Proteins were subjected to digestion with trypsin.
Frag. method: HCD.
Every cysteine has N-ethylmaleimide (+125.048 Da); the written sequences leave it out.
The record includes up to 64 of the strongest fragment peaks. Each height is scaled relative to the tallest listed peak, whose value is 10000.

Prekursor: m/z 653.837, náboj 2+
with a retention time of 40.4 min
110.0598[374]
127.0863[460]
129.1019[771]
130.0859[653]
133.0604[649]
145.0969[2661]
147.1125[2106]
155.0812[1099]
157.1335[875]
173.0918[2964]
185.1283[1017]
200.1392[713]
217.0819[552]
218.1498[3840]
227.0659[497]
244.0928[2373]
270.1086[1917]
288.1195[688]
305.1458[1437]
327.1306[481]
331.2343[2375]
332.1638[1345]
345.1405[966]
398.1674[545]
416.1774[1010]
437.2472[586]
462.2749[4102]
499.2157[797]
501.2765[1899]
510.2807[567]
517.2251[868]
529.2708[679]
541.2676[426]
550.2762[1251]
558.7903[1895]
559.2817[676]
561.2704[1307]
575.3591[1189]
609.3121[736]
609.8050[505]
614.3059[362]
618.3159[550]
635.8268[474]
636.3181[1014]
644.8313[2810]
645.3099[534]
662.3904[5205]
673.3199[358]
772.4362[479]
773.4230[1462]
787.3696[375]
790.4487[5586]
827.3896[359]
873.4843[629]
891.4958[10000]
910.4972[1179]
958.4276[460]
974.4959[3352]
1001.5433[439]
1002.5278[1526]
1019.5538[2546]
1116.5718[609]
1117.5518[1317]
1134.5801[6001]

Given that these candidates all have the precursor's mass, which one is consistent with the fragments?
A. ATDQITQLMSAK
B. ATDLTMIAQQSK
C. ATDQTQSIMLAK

Answer: C, ATDQTQSIMLAK. Number of matched b and y ions: 11 for A, 7 for B and 16 for C.

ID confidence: very strong, 99%
Ion assignments: 147.11 = y1 | 218.15 = y2 | 331.23 = y3 | 462.27 = y4 | 575.36 = y5 | 662.39 = y6 | 790.45 = y7 | 891.50 = y8 | 1019.55 = y9 | 510.28 = y9 2+ | 1134.58 = y10 | 618.32 = y11 2+ | 173.09 = b2 | 288.12 = b3 | 416.18 = b4 | 517.23 = b5 | 129.10 = y1-H2O | 130.09 = y1-NH3 | 200.14 = y2-H2O | 772.44 = y7-H2O | 773.42 = y7-NH3 | 873.48 = y8-H2O | 437.25 = y8-H2O 2+ | 1001.54 = y9-H2O | 1002.53 = y9-NH3 | 501.28 = y9-H2O 2+ | 1116.57 = y10-H2O | 1117.55 = y10-NH3 | 558.79 = y10-H2O 2+ | 559.28 = y10-NH3 2+ | 609.31 = y11-H2O 2+ | 609.81 = y11-NH3 2+ | 155.08 = b2-H2O | 270.11 = b3-H2O | 398.17 = b4-H2O | 499.22 = b5-H2O | 827.39 = b8-H2O | 958.43 = b9-H2O | 145.10 = a2 | 644.83 = p-H2O 2+ | 157.13 = internal-LA-CO | 185.13 = internal-LA | 217.08 = internal-TD | 244.09 = internal-DQ | 327.13 = internal-TDQ-H2O | 332.16 = internal-SIM | 345.14 = internal-TDQ